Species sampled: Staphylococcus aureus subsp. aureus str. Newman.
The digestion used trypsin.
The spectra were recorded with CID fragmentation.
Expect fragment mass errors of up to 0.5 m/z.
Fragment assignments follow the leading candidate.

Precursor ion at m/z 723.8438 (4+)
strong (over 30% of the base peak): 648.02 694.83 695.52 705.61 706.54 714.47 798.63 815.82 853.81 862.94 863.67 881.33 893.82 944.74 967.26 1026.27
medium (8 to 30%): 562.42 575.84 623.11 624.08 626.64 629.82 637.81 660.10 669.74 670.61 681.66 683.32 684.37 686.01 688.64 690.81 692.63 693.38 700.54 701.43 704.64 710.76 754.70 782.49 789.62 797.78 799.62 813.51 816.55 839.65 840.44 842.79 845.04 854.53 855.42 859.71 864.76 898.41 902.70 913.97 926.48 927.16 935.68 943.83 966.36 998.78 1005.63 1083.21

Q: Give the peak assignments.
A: y6 = 782.49 | y10(2+) = 648.02 | y11(2+) +D = 705.61 | y13(2+) +SV = 798.63 | y14(2+) +E = 862.94 | y15(2+) +Y = 944.74 | y16(2+) +Y = 1026.27 | y17(2+) +N = 1083.21 | y21(3+) = 881.33 | b8 = 1005.63

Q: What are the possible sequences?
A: DK[+8.0142]DTFLNYYESVDK[+8.0142]DNFTNQHFK[+8.0142]
Match confidence: 0.99

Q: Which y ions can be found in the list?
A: y6, y10, y11, y13, y14, y15, y16, y17 and y21.

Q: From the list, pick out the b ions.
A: b8.